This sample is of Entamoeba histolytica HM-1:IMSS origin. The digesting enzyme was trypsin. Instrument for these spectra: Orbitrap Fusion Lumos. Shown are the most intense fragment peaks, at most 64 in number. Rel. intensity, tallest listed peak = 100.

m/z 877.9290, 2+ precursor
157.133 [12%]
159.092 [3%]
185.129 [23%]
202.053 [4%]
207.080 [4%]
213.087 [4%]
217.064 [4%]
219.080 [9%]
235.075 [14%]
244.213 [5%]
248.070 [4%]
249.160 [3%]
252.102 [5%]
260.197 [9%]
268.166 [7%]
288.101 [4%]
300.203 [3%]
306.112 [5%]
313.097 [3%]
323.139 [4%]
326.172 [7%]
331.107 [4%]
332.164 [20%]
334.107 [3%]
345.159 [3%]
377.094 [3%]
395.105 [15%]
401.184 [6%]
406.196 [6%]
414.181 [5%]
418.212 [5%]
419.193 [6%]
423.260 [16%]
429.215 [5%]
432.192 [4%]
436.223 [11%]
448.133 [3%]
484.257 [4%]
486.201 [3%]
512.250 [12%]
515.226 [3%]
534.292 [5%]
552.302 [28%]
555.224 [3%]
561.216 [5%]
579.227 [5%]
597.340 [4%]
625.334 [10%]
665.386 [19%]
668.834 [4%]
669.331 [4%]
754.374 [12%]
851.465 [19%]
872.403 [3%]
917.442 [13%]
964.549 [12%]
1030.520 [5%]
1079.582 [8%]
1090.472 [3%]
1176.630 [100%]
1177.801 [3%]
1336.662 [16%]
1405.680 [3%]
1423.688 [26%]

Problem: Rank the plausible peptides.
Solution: LAM[+15.9949]SC[+57.0215]PDLWIEYLK 99%

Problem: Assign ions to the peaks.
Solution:
m/z 157.13: a2
m/z 159.09: immonium W
m/z 185.13: b2
m/z 207.08: int M[+15.9949]S-CO
m/z 213.09: int PD
m/z 217.06: int M[+15.9949]S-H2O
m/z 219.08: int AM[+15.9949]
m/z 235.08: int M[+15.9949]S
m/z 248.07: int SC[+57.0215]
m/z 260.20: y2
m/z 268.17: b3-CH4SO
m/z 288.10: int AM[+15.9949]S-H2O
m/z 306.11: int AM[+15.9949]S
m/z 326.17: int PDL
m/z 332.16: b3
m/z 377.09: int M[+15.9949]SC[+57.0215]-H2O
m/z 395.11: int M[+15.9949]SC[+57.0215]
m/z 401.18: b4-H2O
m/z 406.20: int IEY
m/z 419.19: b4
m/z 423.26: y3
m/z 429.22: int WIE
m/z 486.20: int C[+57.0215]PDL
m/z 512.25: int PDLW
m/z 515.23: b5-CH4SO
m/z 534.29: y4-H2O
m/z 552.30: y4
m/z 561.22: b5-H2O
m/z 579.23: b5
m/z 625.33: int PDLWI
m/z 665.39: y5
m/z 668.83: y10^2
m/z 669.33: y10^2 isotope
m/z 754.37: int PDLWIE
m/z 851.47: y6
m/z 964.55: y7
m/z 1079.58: y8
m/z 1090.47: b9
m/z 1176.63: y9
m/z 1336.66: y10
m/z 1405.68: y11-H2O
m/z 1423.69: y11